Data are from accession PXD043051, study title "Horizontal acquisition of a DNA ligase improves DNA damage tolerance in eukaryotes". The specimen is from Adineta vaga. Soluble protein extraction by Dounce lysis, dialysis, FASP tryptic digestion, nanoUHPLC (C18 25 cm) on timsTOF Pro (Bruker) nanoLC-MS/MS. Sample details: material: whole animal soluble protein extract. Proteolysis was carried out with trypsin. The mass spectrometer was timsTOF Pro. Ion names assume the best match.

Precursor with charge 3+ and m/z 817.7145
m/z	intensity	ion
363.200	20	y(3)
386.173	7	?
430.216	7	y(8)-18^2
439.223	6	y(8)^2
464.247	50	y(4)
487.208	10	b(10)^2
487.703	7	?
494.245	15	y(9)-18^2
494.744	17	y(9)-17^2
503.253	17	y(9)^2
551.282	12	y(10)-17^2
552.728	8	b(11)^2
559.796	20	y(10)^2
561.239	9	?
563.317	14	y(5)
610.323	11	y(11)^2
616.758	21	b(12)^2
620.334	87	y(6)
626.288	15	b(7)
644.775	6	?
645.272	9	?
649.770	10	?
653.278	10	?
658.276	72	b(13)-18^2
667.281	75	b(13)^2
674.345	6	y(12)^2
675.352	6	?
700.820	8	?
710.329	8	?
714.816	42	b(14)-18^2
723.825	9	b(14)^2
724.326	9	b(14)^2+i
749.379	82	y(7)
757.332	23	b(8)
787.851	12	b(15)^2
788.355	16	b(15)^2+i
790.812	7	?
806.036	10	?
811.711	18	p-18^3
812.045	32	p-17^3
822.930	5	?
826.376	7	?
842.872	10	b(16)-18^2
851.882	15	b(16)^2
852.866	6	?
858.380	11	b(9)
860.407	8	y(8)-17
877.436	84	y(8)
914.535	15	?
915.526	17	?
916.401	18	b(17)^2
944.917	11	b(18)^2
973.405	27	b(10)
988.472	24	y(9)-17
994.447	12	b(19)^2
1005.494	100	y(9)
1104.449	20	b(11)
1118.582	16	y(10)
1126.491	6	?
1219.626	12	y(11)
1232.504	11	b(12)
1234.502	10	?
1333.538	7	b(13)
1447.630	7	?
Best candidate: SGVSHSAMTDMQTIQQEGVTSTR
Confidence: confident, 99%
Also possible: none close
Mods: none; Theoretical neutral mass: 2450.1166 Da; Share of listed intensity explained: 87%; Bonds covered: 14 of 22; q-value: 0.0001